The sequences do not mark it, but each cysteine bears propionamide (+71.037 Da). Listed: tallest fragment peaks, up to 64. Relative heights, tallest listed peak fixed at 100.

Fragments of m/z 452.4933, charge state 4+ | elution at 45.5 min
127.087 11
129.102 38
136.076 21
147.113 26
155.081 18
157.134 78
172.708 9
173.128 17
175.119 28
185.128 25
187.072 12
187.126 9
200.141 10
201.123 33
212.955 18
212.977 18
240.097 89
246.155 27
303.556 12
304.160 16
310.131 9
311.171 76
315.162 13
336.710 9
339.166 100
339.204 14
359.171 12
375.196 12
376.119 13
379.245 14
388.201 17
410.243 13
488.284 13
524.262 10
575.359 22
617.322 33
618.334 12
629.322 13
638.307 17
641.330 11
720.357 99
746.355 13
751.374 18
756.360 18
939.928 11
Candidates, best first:
- KIHPVPFNQEELEAR (confidence 99%)
Formula: C81H127N23O24 | Precursor error: +0.9 ppm | Bond coverage: 10 of 14 | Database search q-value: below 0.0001 | Measured neutral mass: 1805.944 Da | Order not fixed by the main ion series: K1-H3, P4-V5, N8-Q9
Fragment assignments: 127.087 = b3(3+); 175.119 = y1; 246.155 = y2; 336.710 = b6(2+); 375.196 = y3; 379.245 = b3; 410.243 = b7(2+); 488.284 = y4; 575.359 = b5; 617.322 = y5; 746.355 = y6

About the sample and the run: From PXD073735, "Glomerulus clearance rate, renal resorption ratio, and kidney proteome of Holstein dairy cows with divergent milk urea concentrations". Organism(s): Bos taurus. Digestion of the proteins employed trypsin. Measurements were performed with Q Exactive HF as the instrument.